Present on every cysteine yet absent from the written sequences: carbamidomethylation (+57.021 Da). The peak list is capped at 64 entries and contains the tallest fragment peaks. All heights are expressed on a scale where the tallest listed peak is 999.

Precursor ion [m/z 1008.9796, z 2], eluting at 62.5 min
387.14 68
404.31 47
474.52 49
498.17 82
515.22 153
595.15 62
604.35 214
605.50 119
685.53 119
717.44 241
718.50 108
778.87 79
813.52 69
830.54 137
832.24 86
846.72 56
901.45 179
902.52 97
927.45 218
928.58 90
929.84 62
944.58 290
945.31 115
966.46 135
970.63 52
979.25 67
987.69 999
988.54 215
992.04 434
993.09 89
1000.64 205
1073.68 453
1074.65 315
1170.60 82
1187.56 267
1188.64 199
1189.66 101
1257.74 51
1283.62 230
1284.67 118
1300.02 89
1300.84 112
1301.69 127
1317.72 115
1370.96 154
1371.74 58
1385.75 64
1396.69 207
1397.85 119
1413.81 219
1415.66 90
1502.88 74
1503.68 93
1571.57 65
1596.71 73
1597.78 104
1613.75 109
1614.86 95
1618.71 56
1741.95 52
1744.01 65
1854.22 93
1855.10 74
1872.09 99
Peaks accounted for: 387.14 -> y3-NH3; 404.31 -> y3; 498.17 -> b4-NH3; 515.22 -> b4; 595.15 -> y10^2; 604.35 -> y5; 717.44 -> y6; 718.50 -> y6 M+1; 813.52 -> y7-NH3; 830.54 -> y7; 927.45 -> b8-NH3; 928.58 -> b8-NH3 M+1; 944.58 -> b8; 1073.68 -> y9; 1074.65 -> y9 M+1; 1170.60 -> y10-H2O or b10-NH3; 1187.56 -> b10; 1188.64 -> y10; 1189.66 -> y10 M+1; 1283.62 -> b11-NH3; 1284.67 -> b11-NH3 M+1; 1317.72 -> y11; 1385.75 -> a12; 1396.69 -> b12-NH3; 1397.85 -> b12-NH3 M+1; 1413.81 -> b12; 1502.88 -> y13; 1596.71 -> b14-NH3; 1613.75 -> b14; 1614.86 -> b14 M+1; 1741.95 -> b15
Best candidate: [Carbamyl]-VTRDNAEDNEIIAEQEK
Estimated confidence: strong
Modified residues: carbamylation on the N-terminus; Formula: C81H133N25O35; Theoretical neutral mass: 2015.9396 Da; Intensity explained: 51%; Bonds covered: 9 of 16; Protein: Uncharacterized membrane protein YubF (yubF, O32082); Protein positions: 62-78; Organism: Bacillus subtilis

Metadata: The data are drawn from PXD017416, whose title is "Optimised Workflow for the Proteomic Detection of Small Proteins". Taxon: Bacillus subtilis subsp. subtilis str. 168. Sample conditions: strain: 168 trp+; material: cells; extract: Lys-C digest; method: LTQ Orbitrap Elite, CID. These are CID spectra. Low-resolution MS/MS; allow 0.5 m/z on fragment masses.